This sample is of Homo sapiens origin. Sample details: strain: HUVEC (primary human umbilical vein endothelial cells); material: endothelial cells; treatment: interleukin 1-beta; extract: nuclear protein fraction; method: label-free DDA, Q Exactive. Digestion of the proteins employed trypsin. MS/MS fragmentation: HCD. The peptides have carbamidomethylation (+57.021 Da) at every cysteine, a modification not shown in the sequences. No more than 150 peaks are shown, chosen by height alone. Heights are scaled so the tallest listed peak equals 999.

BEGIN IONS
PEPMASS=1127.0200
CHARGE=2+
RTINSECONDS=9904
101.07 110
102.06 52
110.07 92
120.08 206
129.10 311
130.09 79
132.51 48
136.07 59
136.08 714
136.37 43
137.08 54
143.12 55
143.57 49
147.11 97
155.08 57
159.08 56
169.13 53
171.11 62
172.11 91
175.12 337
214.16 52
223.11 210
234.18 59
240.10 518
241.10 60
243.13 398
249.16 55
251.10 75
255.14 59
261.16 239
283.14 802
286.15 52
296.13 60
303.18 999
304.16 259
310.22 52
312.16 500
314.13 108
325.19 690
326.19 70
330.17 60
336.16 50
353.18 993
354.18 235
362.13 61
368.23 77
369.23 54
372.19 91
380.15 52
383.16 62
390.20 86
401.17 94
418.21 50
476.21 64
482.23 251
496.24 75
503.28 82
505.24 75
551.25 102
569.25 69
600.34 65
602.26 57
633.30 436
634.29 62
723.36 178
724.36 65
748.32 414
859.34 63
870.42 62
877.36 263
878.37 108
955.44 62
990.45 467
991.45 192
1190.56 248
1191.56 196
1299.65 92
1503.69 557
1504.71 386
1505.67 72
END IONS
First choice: QQIESYPTDSILEDQSDQR selected as M+1 (prob. 75%); Q(deam)QIESYPTDSILEDQSDQR (prob. 15%)
From protein: SWI/SNF-related matrix-associated actin-dependent regulator of chromatin subfamily B member 1 (SMARCB1, Q12824) | Residues: 243-261
Ions assigned for the first candidate:
m/z 101.07: a1
m/z 102.06: E immonium
m/z 136.08: Y immonium
m/z 137.08: Y immonium+i
m/z 175.12: y1
m/z 223.11: int. SY-28
m/z 240.10: b2-17
m/z 241.10: b2-17+i
m/z 243.13: int. IE
m/z 251.10: int. SY
m/z 286.15: y2-17
m/z 296.13: int. PTD-18
m/z 303.18: y2
m/z 312.16: int. IES-18
m/z 314.13: int. PTD
m/z 330.17: int. IES
m/z 353.18: b3-17
m/z 354.18: b3-17+i
m/z 362.13: int. ESY-18
m/z 380.15: int. ESY
m/z 401.17: int. PTDS
m/z 418.21: y3
m/z 482.23: b4-17
m/z 505.24: y4
m/z 569.25: b5-17
m/z 633.30: y5
m/z 748.32: y6
m/z 859.34: y7-18
m/z 877.36: y7
m/z 878.37: y7+i
m/z 990.45: y8
m/z 991.45: y8+i
m/z 1190.56: y10
m/z 1191.56: y10+i
m/z 1503.69: y13
m/z 1504.71: b13